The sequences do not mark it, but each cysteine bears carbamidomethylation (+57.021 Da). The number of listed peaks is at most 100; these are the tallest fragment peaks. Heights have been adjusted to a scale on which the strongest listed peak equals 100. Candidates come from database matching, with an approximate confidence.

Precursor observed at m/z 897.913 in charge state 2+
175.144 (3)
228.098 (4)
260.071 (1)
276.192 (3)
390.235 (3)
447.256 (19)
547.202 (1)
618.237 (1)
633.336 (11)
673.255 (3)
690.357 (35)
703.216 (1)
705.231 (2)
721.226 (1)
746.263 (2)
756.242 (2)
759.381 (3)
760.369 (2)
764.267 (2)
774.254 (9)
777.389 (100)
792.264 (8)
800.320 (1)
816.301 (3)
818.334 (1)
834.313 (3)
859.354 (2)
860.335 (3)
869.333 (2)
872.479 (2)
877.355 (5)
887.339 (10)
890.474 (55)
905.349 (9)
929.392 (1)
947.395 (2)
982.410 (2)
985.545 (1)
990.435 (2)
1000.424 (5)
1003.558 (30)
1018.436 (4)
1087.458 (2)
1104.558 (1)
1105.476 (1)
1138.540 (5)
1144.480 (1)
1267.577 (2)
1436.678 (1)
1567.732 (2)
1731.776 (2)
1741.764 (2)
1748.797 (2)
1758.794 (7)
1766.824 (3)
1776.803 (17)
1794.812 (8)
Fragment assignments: nothing assigned
Call: unassigned
Precursor neutral mass: 1793.811 Da

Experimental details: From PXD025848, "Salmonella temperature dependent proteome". Organism of origin: Salmonella enterica subsp. enterica serovar Typhimurium str. 14028S. The sample: strain: 14028s (NCTC 12023); genotype: wild type; material: whole cell lysate; treatment: growth temperature 20 °C; medium: LB medium. Protease for the digest: trypsin. MS/MS acquired on Q Exactive.